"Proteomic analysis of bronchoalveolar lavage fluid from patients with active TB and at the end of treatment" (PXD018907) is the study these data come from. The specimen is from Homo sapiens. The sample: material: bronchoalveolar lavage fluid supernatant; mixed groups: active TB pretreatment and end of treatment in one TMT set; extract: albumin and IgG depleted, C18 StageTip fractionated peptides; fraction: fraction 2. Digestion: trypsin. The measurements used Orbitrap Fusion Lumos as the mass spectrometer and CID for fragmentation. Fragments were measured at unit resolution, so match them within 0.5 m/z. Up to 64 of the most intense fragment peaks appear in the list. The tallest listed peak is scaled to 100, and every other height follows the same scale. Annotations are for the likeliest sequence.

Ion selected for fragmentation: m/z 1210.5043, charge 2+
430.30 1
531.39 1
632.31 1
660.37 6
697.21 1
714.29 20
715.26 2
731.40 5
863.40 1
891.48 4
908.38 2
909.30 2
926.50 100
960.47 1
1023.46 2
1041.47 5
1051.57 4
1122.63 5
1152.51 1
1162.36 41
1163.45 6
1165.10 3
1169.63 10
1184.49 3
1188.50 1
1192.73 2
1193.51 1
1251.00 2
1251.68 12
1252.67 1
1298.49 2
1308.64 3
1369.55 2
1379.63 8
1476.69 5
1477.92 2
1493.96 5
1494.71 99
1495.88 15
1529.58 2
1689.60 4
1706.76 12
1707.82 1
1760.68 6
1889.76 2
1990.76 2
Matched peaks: y5 at 714.29, y7 +PD at 926.50, y8 +D at 1041.47, y10 +GA at 1169.63, y11 +E at 1298.49, y13 +C(cam)A at 1529.58, y14 +C(cam) at 1689.60, y15 +A at 1760.68, b2 +(tmt)-SL at 430.30, b3 +T at 531.39, b4 +E at 660.37, b5 +A at 731.40, b6 +C(cam) at 891.48, b7 +C(cam) at 1051.57, b8 +A at 1122.63, b9 +E at 1251.68, b10 +G at 1308.64, b11 +A at 1379.63, b12 +D at 1494.71, b14 +PD at 1706.76, y7-H2O at 908.38, y10-NH3 at 1152.51, b12-H2O at 1476.69, y5 13C at 715.26, b9 13C at 1252.67, b12 13C at 1495.88, b14 13C at 1707.82
Match: (tmt)-SLTEAC(cam)C(cam)AEGADPDC(cam)YDTR - very high, 99%
Modifications: a TMT 6/10/11-plex tag on the N-terminus, carbamidomethylation on C6, carbamidomethylation on C7 and carbamidomethylation on C15
Precursor mass error: +0.5 ppm
Matched intensity: 81%
Bonds covered: 12 of 18
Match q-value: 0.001
Cleavage: one end was not made by the enzyme
Order taken from the database: S1-L2, P13-D14, C15-R19